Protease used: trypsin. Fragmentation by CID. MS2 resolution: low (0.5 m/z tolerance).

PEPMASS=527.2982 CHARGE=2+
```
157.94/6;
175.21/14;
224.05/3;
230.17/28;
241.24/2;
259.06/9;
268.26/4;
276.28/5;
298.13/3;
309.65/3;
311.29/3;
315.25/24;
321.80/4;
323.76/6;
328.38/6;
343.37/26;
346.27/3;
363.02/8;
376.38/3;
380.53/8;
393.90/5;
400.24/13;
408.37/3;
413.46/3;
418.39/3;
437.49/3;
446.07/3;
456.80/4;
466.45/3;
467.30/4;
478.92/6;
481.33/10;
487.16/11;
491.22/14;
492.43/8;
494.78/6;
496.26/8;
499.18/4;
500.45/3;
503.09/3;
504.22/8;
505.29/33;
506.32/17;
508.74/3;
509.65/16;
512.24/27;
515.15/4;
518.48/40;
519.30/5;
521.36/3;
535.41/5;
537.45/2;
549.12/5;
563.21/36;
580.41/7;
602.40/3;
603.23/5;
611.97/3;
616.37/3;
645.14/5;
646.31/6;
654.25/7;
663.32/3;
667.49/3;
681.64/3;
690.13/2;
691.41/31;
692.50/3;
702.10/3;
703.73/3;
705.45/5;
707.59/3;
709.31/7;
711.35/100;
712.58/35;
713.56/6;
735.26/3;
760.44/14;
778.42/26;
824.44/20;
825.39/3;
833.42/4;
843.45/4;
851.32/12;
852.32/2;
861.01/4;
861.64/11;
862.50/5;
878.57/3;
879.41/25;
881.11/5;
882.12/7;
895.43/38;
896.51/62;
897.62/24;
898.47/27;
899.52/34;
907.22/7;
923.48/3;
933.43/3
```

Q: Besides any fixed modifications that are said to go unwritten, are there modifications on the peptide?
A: Yes. Reportable: a TMT 6/10/11-plex tag on the N-terminus.

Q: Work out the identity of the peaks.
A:
ion	m/z
y1 +R	175.21
y2 +T	276.28
y4 +QS	491.22
y5 +Y	654.25
y6 +G	711.35
b1 +[+229.1629]-I	343.37
b2 +G	400.24
b3 +Y	563.21
b4 +Q	691.41
b5 +S	778.42
b6 +T	879.41
y2-NH3	259.06
b5-H2O	760.44
a1	315.25
a3	535.41
precursor-H2O^2	518.48
b4 isotope	692.50

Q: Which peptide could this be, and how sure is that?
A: [+229.1629]-IGYQSTR
How sure: confident
Could also be: none

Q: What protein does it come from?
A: Arylamine N-acetyltransferase 2 (Nat2, P50295, Mus musculus), residues 10 to 16.

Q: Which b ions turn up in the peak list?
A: b1, b2, b3, b4, b5 and b6.